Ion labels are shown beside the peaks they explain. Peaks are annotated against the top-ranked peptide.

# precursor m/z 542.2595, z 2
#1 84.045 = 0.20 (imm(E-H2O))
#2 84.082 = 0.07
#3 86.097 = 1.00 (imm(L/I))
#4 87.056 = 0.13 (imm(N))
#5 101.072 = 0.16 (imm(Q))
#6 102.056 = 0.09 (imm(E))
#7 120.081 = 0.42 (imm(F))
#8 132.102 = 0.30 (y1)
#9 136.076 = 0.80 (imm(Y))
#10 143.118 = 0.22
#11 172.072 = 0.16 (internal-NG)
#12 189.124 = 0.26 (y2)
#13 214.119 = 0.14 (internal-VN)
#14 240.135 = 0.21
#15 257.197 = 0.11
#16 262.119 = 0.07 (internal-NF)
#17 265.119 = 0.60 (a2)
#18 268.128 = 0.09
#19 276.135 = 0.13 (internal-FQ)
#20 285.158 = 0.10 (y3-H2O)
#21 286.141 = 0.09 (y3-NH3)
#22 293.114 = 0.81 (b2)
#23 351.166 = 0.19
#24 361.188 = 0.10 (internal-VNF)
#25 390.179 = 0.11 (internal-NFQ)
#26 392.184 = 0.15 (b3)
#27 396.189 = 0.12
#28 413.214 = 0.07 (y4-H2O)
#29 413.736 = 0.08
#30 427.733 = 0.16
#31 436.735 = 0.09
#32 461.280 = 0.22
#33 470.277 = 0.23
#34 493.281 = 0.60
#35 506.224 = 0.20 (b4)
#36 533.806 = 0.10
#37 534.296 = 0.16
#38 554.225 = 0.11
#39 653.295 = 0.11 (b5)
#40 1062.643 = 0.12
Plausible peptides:
#1 YEVNFQNGI (prob. 0.99)
PTMs: none; Elemental formula: C49H70N12O16; Explained intensity: 68%; Source protein: Calnexin (CANX, P27824); Position in protein: 150-158; Organism: Homo sapiens; Measured neutral mass: 1082.504 Da; Order taken from the database: Y1-E2, Q6-N7

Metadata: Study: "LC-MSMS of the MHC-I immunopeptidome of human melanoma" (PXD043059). The material is from Homo sapiens. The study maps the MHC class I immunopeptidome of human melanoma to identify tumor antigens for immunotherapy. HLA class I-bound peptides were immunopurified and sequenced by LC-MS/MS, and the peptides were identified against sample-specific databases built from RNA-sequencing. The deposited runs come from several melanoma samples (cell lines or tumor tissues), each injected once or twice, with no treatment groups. Experimental condition: extract: MHC class I immunoprecipitated peptides. Protease treatment was omitted before the peptides were measured. The instrument in this experiment was orbitrap.